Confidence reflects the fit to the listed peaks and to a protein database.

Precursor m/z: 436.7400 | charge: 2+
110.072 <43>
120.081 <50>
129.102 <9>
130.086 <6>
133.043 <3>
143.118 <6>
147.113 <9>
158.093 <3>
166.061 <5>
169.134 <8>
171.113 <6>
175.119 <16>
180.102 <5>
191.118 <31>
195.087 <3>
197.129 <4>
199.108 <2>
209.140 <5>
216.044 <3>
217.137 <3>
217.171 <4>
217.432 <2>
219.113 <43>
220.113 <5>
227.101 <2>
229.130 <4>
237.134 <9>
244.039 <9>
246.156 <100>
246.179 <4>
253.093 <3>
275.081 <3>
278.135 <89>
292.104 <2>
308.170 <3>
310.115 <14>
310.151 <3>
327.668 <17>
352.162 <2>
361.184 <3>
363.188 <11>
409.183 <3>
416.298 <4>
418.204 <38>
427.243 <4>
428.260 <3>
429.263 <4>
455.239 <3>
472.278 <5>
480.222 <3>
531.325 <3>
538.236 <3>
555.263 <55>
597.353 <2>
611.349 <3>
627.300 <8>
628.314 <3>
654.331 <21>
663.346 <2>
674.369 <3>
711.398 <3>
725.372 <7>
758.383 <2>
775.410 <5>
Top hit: PTTTPEVK (0.55); something else (0.45)
Annotation: 147.113 (y1) | 246.179 (y2) | 472.278 (y4) | 674.369 (y6) | 775.410 (y7) | 199.108 (b2) | 627.300 (b6) | 129.102 (y1-18) | 130.086 (y1-17) | 758.383 (y7-17) | 171.113 (a2)

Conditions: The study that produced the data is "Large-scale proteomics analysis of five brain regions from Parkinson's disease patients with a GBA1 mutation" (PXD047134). Sample origin: Homo sapiens. Experimental condition: material: brain tissue; clinical group: idiopathic Parkinson's disease. Protease: trypsin. Data were collected with HCD fragmentation on Q Exactive HF.